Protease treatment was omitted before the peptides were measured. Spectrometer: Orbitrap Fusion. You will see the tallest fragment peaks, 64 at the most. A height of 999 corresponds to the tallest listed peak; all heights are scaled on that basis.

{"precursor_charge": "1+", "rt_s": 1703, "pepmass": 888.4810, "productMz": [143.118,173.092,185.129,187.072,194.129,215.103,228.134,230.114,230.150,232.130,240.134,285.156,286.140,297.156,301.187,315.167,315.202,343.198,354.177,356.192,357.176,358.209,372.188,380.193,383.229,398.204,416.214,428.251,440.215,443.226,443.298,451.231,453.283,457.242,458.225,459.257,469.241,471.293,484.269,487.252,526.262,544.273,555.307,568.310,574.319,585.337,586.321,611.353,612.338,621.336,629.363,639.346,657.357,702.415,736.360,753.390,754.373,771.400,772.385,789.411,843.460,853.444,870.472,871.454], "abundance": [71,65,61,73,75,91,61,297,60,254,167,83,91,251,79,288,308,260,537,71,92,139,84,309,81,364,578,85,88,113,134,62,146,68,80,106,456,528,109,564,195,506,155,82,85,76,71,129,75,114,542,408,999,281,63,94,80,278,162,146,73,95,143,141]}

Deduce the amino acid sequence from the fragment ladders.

Since the precursor at m/z 888.4810 has charge 1+, its neutral mass is 887.474 Da.

Starting from water plus a proton (19.018), the y series reads from the C-terminus:
y2 232.130: +213.112 = a mass that would fit G + R, or N + V
y(n) 574.319: +342.189 = a mass that would fit R + W
y(n) 702.415: +128.096 = K
From the last y ion to the whole peptide (MH+): 186.07 = a mass that would fit W, or A + D, or E + G

b ions: N-terminus first, starting mass one proton (1.007):
b(n) 187.072: +186.065 = a mass that would fit W, or A + D, or E + G
b(n) 315.167: +128.095 = K
b(n) 416.214: +101.047 = T
b(n) 487.252: +71.038 = A
b(n) 544.273: +57.021 = G
b(n) 657.357: +113.084 = L/I
b(n) 771.400: +114.043 = N
Whole peptide (MH+, less water) minus the last b ion: 99.07 = V

Together the steps give [186.065 Da]KTAGLNV, with each open stretch written as its mass. Each L may be isoleucine.

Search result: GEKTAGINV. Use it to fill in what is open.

186.065 Da is GE, whose residues add up to 186.064.
The whole peptide comes to 887.471 Da, against 887.474 measured.

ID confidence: 95%
Identified fragments:
173.09,internal TA
187.07,b2
228.13,internal IN
230.11,internal TAG
230.15,internal KT
232.13,y2
285.16,internal GIN
301.19,internal KTA
315.17,b3
343.20,internal TAGI
356.19,internal AGIN
358.21,internal KTAG
398.20,b4-18
416.21,b4
459.26,a5
469.24,b5-18
487.25,b5
526.26,b6-18
544.27,b6
574.32,y6
629.36,a7
639.35,b7-18
657.36,b7
702.42,y7
753.39,b8-18
754.37,b8-17
771.40,b8
870.47,parent-18
871.45,parent-17